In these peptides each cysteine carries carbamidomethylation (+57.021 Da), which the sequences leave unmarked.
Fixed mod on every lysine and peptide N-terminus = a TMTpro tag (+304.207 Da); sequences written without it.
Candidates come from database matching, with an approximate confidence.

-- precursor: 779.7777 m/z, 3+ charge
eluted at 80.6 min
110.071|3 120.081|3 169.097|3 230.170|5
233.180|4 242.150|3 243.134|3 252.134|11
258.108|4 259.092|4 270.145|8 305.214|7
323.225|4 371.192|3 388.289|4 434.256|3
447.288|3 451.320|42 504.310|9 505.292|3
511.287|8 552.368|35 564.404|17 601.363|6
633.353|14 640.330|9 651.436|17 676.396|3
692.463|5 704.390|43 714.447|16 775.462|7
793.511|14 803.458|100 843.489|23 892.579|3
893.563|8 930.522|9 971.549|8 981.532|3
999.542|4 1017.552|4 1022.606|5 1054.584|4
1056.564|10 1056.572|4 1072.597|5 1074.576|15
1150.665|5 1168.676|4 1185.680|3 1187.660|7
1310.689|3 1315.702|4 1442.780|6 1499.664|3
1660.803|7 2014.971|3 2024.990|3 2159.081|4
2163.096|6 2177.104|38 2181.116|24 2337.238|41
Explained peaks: intact tag (305.21), b2 (447.29), y1 (451.32), b3 (504.31), y2 (564.40), b4 (601.36), y3 (692.46), b5 (714.45), y4 (793.51), b6 (843.49), y5 (892.58), b7 (930.52), y16++ (981.53), b8-H2O (999.54), b8 (1017.55), b9-H2O (1056.56), b9 (1074.58), y7 (1150.67), b10 (1187.66)
Likeliest peptide: AAGPLESSGIEEVTQLK [almost certain]
Monoisotopic mass: 2336.3084 Da | Matched intensity: 29% | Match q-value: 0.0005 | Source protein: Ribosome-binding protein 1 (Rrbp1, F1M853) | Residues: 1377-1393 | Stretches of unproven order: none
Apparently also in the isolation window: EAQAVPATLQELEVTK/3 at m/z 779.12, with b2 (505.29), y2 (552.37), b3 (633.35), y3 (651.44), b4 (704.39), b5 (803.46), y5 (893.56), b7 (971.55), y6 (1022.61), b8 (1072.60), b9 (1185.68), b11 (1442.78)

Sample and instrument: The material is from Rattus norvegicus. The sample: material: hippocampus; time: aged (70 weeks old at start); tmt mix: ethanol gavage and water gavage rats; fraction: 21. Digestion protease: trypsin. These spectra were measured on Q Exactive HF.